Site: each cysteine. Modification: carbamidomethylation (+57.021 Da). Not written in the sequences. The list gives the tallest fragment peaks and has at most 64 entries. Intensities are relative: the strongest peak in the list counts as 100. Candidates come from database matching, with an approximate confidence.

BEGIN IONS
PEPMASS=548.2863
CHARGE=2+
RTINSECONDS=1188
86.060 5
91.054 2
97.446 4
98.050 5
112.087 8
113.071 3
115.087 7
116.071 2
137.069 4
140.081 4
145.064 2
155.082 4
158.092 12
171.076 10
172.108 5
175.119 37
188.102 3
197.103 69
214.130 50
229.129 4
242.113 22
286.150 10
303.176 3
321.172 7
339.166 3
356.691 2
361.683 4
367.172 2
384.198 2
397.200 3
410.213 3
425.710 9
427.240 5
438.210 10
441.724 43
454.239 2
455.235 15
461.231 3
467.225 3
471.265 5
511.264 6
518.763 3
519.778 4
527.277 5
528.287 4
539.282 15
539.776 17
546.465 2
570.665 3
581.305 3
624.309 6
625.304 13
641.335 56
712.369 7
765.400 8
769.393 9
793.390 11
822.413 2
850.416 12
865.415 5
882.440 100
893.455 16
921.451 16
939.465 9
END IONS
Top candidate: RPDAAGGPAQR (45%); or RPDAAGPGAQR (30%)
Precursor neutral mass: 1094.558 Da
What each peak is (first sequence): 112.087 [R-NH3 immonium]; 158.092 [y1-NH3+]; 175.119 [y1+]; 286.150 [y2-NH3+]; 303.176 [y2+]; 361.683 [b8++]; 397.200 [b9++]; 454.239 [y4-NH3+]; 461.231 [b10++]; 471.265 [y4+]; 511.264 [b5+]; 528.287 [y5+]; 539.282 [p-H2O++]; 539.776 [p-NH3++]; 625.304 [b7+]; 765.400 [a9+]; 793.390 [b9+]; 893.455 [a10+]; 921.451 [b10+]; 939.465 [y10+]

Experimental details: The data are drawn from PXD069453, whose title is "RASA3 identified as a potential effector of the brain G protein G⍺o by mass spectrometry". The origin of the sample is Mus musculus. Sample details: material: whole brain lysate immunoprecipitate; treatment: anti-Gαo IP, GDP; dose: 100 µM nucleotide; extract: gel plug in-gel tryptic digest. Digestion: trypsin. The fragmentation method was HCD, and the measurements were made on Q Exactive Plus.